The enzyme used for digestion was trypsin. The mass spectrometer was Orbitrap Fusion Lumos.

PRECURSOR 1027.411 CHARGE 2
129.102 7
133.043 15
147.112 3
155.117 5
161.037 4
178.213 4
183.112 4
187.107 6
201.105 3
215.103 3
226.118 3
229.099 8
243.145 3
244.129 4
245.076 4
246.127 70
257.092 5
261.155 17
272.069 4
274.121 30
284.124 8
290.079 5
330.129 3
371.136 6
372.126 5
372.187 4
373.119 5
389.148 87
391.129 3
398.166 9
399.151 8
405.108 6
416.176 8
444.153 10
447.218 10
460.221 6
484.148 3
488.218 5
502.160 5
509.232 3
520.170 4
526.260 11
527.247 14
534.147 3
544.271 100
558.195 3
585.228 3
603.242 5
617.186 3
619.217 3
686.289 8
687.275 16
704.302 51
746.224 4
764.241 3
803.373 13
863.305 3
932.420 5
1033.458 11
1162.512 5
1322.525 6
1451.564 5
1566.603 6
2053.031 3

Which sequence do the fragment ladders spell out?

With a charge of 2+, the precursor at m/z 1027.411 amounts to 2052.807 Da as a neutral molecule.

y ladder as read from the C-terminus, with water plus a proton (19.018) as the base:
y1 147.112: +128.094 = K
y2 261.155: +114.043 = N
y 447.218: +186.063 = tentatively W, or A + D, or E + G, order unknown
y 544.271: +97.053 = P
y 704.302: +160.031 = C(+57.02)
y 803.373: +99.071 = V
y 932.420: +129.047 = E
y 1033.458: +101.038 = T
y 1162.512: +129.054 = E
y 1322.525: +160.013 = C(+57.02)
y 1451.564: +129.039 = E
y 1566.603: +115.039 = D
Subtracting the last y ion from MH+: 487.21 = an unread stretch

The b ions, taken from the N-terminus, build up from a proton (1.007):
b2 274.121: +273.114 = tentatively C(+57.02) + L/I, or S + W, order unknown
b3 389.148: +115.027 = D
b4 488.218: +99.070 = V
b5 603.242: +115.024 = D

What the steps support is <273.114>DVDEC(cam)ETEVC(cam)P<186.063>NK; they leave the rest open.

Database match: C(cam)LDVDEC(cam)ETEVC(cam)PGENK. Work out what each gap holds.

273.114: C(cam)L, 273.115 by calculation
186.063: GE, 186.064 by calculation
The peptide's calculated mass is 2052.807 Da.

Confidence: near certain, 99%
What each peak is: y1-H2O 129.102 | a1 133.043 | y1 147.112 | int. DV-CO 187.107 | int. DV 215.103 | y2-H2O 243.145 | y2-NH3 244.129 | int. DE 245.076 | a2 246.127 | y2 261.155 | int. EC(cam)-H2O 272.069 | b2 274.121 | int. PGE 284.124 | int. EC(cam) 290.079 | int. DVD 330.129 | b3-H2O 371.136 | y3-H2O 372.187 | int. C(cam)ET-H2O 373.119 | b3 389.148 | int. C(cam)ET 391.129 | int. PGEN 398.166 | int. DEC(cam) 405.108 | int. C(cam)PGE 444.153 | y4 447.218 | a4 460.221 | b4 488.218 | int. EC(cam)ET 520.170 | y5-H2O 526.260 | y5-NH3 527.247 | int. DEC(cam)E 534.147 | y5 544.271 | b5-H2O 585.228 | b5 603.242 | y6-H2O 686.289 | y6-NH3 687.275 | y6 704.302 | y7 803.373 | y8 932.420 | y9 1033.458 | y10 1162.512 | y11 1322.525 | y12 1451.564 | y13 1566.603